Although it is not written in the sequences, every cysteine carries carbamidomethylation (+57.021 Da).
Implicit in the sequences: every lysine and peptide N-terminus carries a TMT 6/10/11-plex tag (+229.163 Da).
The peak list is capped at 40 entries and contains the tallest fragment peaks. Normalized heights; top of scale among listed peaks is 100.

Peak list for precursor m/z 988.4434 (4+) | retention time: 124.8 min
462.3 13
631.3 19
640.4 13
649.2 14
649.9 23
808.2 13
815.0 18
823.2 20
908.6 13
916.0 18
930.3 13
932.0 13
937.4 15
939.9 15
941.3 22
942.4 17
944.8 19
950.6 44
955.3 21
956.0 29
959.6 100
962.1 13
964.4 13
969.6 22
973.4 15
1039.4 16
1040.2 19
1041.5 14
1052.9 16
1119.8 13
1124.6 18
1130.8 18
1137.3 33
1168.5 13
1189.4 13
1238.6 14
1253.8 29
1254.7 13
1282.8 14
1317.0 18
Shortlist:
1. GEHSSTLPASTPSYTSGTSPTSLSSLEEDSDSS(+79.97)PSR 0.45
2. GEHSSTLPASTPSYTSGTSPTSLSSLEEDSDS(+79.97)SPSR 0.10
3. GEHSSTLPASTPSYTSGTSPTSLSSLEEDSDSSPS(+79.97)R 0.10
4. GEHSSTLPASTPSYTSGTSPTSLSSLEEDS(+79.97)DSSPSR 0.10
Ions assigned for the leading candidate: 823.2 -> b14(2+); 1039.4 -> b19(2+); 937.4 -> y17(2+); 1238.6 -> b23(2+); 640.4 -> b4; 932.0 -> y18-H3PO4(2+); 964.4 -> parent-H3PO4(4+); 930.3 -> y8

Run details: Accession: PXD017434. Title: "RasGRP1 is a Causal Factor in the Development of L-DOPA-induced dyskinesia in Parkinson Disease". This one is from Mus musculus. Recorded for this sample: material: striatum; treatment: L-DOPA; extract: phosphopeptide enrichment (Fe-NTA). Digest: trypsin. Mass spectrometer: Orbitrap Fusion. Fragmentation method: CID. Fragment masses are of low resolution, good to about 0.5 m/z.